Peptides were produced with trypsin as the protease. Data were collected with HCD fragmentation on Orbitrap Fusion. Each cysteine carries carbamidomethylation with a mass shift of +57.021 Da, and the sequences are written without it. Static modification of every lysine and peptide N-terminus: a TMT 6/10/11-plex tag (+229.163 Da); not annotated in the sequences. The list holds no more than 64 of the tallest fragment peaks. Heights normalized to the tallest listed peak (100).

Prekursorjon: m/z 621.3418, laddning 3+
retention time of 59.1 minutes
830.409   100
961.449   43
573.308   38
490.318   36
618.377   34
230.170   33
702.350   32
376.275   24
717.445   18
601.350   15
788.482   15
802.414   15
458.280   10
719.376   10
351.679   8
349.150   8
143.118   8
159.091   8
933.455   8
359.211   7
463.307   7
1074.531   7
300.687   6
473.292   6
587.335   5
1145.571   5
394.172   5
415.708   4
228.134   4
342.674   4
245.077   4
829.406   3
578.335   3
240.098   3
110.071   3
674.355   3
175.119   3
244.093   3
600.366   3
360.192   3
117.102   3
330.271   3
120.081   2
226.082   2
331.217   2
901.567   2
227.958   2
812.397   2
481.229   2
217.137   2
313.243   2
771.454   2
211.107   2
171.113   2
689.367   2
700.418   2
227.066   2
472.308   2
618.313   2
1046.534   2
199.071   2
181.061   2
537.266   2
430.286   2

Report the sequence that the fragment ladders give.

Since the precursor at m/z 621.3418 has charge 3+, its neutral mass is 1861.004 Da.

Start at 19.018 (water plus a proton) and follow the y series from the C-terminus:
y1 376.275: +357.257 = K(+229.16)
y2 490.318: +114.043 = N
y3 618.377: +128.059 = Q
y4 717.445: +99.068 = V
y5 788.482: +71.037 = A
y6 901.567: +113.085 = L/I
MH+ minus the last y ion: 960.44 = a gap that this step does not resolve

We read the b series from the N-terminus, starting from a proton (1.007):
b1 359.211: +358.204 = E with the terminal +229.16
b2 458.280: +99.069 = V
b3 573.308: +115.028 = D
b4 702.350: +129.042 = E
b5 830.409: +128.059 = Q
b6 961.449: +131.040 = M
b7 1074.531: +113.082 = L/I
b8 1145.571: +71.040 = A

The peptide assignment is EVDEQMLAVQNK, for which the calculated mass is 1861.002 Da. The steps do not tell L from I, so the letters chosen there are not shown by the ladders.

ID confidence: high, 99%
What each peak is:
- int(AV-CO), 143.118
- int(AV), 171.113
- int(DE-H2O), 227.066
- int(VQ), 228.134
- cleaved tag, 230.170
- int(DE), 245.077
- a1, 331.217
- b1, 359.211
- y1, 376.275
- a2, 430.286
- b2, 458.280
- y2-H2O, 472.308
- y2-NH3, 473.292
- y2, 490.318
- b3, 573.308
- y3-H2O, 600.366
- y3-NH3, 601.350
- y3, 618.377
- a4, 674.355
- y4-NH3, 700.418
- b4, 702.350
- y4, 717.445
- y5-NH3, 771.454
- y5, 788.482
- a5, 802.414
- b5-H2O, 812.397
- b5, 830.409
- y6, 901.567
- a6, 933.455
- b6, 961.449
- a7, 1046.534
- b7, 1074.531
- b8, 1145.571